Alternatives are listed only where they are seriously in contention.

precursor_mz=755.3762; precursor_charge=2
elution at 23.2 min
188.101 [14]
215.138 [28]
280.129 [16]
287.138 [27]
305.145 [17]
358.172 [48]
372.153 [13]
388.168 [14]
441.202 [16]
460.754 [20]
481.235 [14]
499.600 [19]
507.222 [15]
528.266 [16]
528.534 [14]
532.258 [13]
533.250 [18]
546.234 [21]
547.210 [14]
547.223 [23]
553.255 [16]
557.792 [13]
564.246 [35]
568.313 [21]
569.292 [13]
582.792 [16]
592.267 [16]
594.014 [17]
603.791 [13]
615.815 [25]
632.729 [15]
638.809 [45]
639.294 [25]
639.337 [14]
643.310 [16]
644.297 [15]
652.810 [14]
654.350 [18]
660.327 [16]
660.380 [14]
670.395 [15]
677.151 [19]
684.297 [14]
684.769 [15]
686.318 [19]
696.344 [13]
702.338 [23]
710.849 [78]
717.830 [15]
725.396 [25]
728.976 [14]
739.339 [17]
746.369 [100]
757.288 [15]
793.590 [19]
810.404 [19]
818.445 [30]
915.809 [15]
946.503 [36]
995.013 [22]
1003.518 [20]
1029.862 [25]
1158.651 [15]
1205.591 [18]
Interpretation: TLVDKFNQGMANTA (0.99)
Theoretical neutral mass: 1508.7293 Da
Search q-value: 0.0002
Source protein: Protein disulfide isomerase Creld2 (Creld2, Q9CYA0)
Taxon: Mus musculus
Ion assignments: {"y3": 305.145, "y5": 507.222, "y6": 564.246, "b2": 215.138, "b7": 818.445, "b8": 946.503, "b9": 1003.518, "b11": 1205.591, "b12^2": 660.327, "b13^2": 710.849, "y3-H2O": 287.138, "y4-H2O": 358.172, "y6-H2O": 546.234, "y6-NH3": 547.223, "y10-H2O^2": 532.258, "y12-H2O^2": 639.294, "y13-NH3^2": 696.344, "b13-NH3^2": 702.338, "precursor-H2O^2": 746.369, "int(QGMA)": 388.168}

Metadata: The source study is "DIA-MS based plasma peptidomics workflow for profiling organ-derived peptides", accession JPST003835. This sample is of Mus musculus origin. The sample: material: pancreas; extract: endogenous peptide extract. Keep in mind that nobody digested this sample with a protease before measuring it. The experiment used timsTOF HT as its mass spectrometer.